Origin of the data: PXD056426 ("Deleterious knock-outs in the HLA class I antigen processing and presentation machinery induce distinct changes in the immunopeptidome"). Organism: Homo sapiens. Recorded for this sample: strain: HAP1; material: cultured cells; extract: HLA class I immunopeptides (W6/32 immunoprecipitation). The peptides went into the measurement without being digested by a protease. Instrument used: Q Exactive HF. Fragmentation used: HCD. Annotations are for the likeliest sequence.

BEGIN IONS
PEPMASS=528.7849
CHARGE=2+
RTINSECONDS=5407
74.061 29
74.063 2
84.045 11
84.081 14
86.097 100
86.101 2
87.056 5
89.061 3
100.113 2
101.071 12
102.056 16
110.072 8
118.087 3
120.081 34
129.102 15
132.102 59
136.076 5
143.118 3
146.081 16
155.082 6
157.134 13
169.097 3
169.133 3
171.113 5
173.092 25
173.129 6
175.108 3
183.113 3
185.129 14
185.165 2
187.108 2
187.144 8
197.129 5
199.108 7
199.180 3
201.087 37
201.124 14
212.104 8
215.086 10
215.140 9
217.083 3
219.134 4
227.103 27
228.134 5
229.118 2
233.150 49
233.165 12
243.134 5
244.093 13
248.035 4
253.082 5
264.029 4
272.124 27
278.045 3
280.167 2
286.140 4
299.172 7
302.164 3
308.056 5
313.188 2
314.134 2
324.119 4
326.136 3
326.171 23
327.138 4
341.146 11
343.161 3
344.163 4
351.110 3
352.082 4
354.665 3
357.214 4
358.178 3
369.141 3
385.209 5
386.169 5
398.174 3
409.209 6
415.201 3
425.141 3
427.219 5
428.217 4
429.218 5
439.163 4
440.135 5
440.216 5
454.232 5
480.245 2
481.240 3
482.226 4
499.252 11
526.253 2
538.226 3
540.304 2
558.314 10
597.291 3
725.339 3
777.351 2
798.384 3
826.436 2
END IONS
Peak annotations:
  132.10 y(1)
  233.15 y(2)
  558.31 y(5)
  201.09 b(2)
  272.12 b(3)
  385.21 b(4)
  499.25 b(5)
  215.14 y(2)-H2O
  540.30 y(5)-H2O
  481.24 b(5)-H2O
  482.23 b(5)-NH3
  173.09 a(2)
  357.21 a(4)
  299.17 ALN internal
  326.17 PEV internal
  341.15 NPE internal
  427.22 PEVT internal
  428.22 EALN internal
  440.22 NPEV internal
  454.23 LNPE internal
  74.06 T immonium
  84.05 E-H2O immonium
  86.10 L/I immonium
  87.06 N immonium
  102.06 E immonium
Best candidate: AEALNPEVTL 99%
Mass error: +5.1 ppm; Protein's organism: Homo sapiens